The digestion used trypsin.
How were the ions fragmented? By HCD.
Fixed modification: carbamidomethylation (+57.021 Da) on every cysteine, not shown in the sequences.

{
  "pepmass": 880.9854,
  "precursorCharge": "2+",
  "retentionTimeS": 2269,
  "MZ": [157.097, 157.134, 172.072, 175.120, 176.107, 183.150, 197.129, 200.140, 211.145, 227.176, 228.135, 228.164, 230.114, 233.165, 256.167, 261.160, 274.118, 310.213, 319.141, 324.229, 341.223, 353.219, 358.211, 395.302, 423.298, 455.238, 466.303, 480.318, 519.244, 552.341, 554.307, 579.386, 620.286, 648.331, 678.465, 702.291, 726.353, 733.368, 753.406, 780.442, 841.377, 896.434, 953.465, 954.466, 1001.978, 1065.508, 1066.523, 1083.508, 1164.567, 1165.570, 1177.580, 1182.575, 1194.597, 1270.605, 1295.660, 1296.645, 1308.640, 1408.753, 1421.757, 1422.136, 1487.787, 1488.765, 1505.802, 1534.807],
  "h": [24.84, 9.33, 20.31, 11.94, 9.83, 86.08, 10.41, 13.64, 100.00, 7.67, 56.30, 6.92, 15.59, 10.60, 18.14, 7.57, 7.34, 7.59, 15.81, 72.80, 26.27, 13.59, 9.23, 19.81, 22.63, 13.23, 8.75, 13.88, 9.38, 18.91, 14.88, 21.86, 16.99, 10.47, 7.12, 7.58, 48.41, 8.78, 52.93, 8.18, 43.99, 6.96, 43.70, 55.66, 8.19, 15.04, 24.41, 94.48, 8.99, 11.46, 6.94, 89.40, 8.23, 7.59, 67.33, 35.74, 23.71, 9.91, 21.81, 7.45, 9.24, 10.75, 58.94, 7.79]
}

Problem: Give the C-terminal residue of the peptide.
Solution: Lysine, symbol K.

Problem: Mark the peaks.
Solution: y4 = 455.238, y5 = 554.307, y7 = 726.353, y8 = 841.377, y9 = 954.466, y10 = 1083.508, y11 = 1182.575, y12 = 1295.660, y12^2 = 648.331, y13 = 1408.753, y14 = 1505.802, y14^2 = 753.406, b2 = 157.097, b3 = 256.167, b4 = 353.219, b5 = 466.303, b6 = 579.386, b7 = 678.465, y10-H2O = 1065.508, y11-H2O = 1164.567, y14-H2O = 1487.787, y14-NH3 = 1488.765, int(NG) = 172.072, int(PI-CO) = 183.150, int(VP) = 197.129, int(PI) = 211.145, int(IL) = 227.176, int(VPI) = 310.213, int(PIL) = 324.229, int(VPIL) = 423.298, int(PILVE) = 552.341, y11-H2O 13C = 1165.570

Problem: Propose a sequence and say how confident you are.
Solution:
1. GVVPILVELDGDVNGHK (firm)

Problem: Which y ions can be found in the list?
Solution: y4, y5, y7, y8, y9, y10, y11, y12, y13 and y14.

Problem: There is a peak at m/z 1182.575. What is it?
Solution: Peak m/z 1182.575 -> y11: the last 11 residues (VELDGDVNGHK), charge 1+.